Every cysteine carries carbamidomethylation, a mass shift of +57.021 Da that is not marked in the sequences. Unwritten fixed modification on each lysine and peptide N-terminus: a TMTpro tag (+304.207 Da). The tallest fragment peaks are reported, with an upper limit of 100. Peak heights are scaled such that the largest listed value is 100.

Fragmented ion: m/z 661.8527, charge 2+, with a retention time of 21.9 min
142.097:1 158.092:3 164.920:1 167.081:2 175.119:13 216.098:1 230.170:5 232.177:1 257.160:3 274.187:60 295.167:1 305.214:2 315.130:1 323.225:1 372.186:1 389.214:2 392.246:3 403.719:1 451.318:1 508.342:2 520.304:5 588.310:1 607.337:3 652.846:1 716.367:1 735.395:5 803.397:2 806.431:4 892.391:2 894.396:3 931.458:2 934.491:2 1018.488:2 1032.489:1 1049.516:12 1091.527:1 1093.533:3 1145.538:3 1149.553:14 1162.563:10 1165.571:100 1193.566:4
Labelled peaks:
158.092: y1-NH3
175.119: y1
216.098: QS internal
257.160: y2-NH3
274.187: y2
305.214: tag ion
315.130: AQD internal
372.186: y3-NH3
389.214: y3
392.246: b1
520.304: b2
588.310: y5
607.337: b3
652.846: p-H2O++
716.367: y6
735.395: b4
803.397: y7
806.431: b5
931.458: y8
934.491: b6
1032.489: b7-NH3
1049.516: b7
Possible peptides:
- SQSQAQDVR: 0.99
Elemental formula: C47[13C]7H92N16[15N]2O20; Monoisotopic mass: 1321.6911 Da; Intensity explained: 45%; Protein: Isocitrate dehydrogenase [NAD] subunit, mitochondrial (Idh3b, Q91VA7); Position in protein: 35-43; Specificity: one end was not made by the enzyme

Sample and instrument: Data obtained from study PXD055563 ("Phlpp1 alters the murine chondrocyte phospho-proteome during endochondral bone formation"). The sample was taken from Mus musculus. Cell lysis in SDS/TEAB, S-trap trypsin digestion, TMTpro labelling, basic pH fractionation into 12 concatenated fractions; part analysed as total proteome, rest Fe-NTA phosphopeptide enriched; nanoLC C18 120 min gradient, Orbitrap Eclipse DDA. Conditions of this sample: material: chondrocytes; extract: total protein (unenriched); fraction: 01. Proteins were subjected to digestion with trypsin.